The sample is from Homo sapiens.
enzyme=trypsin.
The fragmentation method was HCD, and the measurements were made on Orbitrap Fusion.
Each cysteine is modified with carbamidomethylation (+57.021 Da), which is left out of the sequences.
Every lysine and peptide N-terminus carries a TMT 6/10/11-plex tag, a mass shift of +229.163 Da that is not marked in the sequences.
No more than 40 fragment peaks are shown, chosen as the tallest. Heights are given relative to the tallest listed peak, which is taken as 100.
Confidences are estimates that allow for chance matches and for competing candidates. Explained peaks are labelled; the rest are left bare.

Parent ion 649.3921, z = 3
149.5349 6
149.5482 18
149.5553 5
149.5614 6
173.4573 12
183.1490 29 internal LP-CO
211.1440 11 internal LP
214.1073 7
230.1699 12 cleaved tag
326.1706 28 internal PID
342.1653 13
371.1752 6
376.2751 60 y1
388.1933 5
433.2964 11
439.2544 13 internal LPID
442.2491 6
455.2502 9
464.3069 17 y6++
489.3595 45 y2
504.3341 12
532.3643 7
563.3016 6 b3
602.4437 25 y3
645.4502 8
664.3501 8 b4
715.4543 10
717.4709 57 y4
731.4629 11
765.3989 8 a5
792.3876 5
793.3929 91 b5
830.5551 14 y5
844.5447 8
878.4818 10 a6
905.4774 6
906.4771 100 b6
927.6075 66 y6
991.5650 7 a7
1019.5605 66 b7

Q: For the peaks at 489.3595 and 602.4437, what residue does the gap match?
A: Peak-to-peak difference 113.0842; matches leucine or isoleucine (L/I), residue mass 113.0841.

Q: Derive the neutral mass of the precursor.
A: The calculation (m/z − 1.00728) × 3 returns 1945.154 Da.

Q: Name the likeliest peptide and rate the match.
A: EGFTELLPIDLIK (0.99)

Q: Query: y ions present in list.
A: y1, y2, y3, y4, y5 and y6.

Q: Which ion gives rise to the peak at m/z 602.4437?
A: Identity of m/z 602.4437: y3 - the last 3 residues (LIK), charge 1+.